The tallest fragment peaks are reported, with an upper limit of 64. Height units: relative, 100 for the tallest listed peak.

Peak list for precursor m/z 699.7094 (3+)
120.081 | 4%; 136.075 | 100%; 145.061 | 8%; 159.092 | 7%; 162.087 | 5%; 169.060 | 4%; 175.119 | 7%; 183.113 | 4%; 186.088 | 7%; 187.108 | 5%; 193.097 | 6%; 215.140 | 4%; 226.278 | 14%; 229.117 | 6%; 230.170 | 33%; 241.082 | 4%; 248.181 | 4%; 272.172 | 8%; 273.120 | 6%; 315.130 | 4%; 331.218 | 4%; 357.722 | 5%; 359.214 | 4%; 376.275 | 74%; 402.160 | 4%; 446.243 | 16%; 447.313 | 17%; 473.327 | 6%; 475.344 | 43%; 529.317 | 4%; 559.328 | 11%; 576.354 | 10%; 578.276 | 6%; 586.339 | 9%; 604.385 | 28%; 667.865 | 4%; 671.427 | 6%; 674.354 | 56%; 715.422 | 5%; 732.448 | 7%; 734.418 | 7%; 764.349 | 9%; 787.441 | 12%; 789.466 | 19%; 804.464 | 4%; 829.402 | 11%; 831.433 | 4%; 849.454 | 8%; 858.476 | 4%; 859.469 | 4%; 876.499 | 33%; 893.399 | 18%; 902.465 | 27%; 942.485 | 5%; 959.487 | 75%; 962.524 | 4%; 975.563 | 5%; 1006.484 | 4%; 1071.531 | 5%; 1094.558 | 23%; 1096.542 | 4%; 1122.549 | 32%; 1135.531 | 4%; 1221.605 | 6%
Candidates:
1) [TMT6plex]-TDLDLDGYVSGQEVK[TMT6plex] - confident, 99%
Mods: a TMT 6/10/11-plex tag on the N-terminus and a TMT 6/10/11-plex tag on K15; Molecular formula: C86[13C]8H151N19[15N]2O32; Calculated monoisotopic mass: 2096.1043 Da; Error: +1.0 ppm; Cleavages seen: 14 of 14; Order not shown by the fragments: none
What each peak is: 136.075 (Y immonium) | 145.061 (internal SG) | 186.088 (internal GQ) | 187.108 (internal VS) | 229.117 (internal DL) | 230.170 (cleaved tag) | 273.120 (internal SGQ) | 315.130 (internal GQE) | 331.218 (b1) | 357.722 (y4-H2O^2) | 376.275 (y1) | 402.160 (internal SGQE) | 446.243 (b2) | 475.344 (y2) | 559.328 (b3) | 604.385 (y3) | 674.354 (b4) | 715.422 (y4-NH3) | 732.448 (y4) | 787.441 (b5) | 789.466 (y5) | 859.469 (y6-NH3) | 876.499 (y6) | 902.465 (b6) | 959.487 (b7) | 975.563 (y7) | 1094.558 (a8) | 1122.549 (b8)

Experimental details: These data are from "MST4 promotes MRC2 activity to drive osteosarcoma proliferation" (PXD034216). The material is from Homo sapiens. Experimental condition: strain: SaOS-2; material: osteosarcoma cells; tmt mix: MST4 overexpression and empty vector control, three replicates each. Digested with trypsin. Fragmentation: HCD; instrument: Orbitrap Fusion.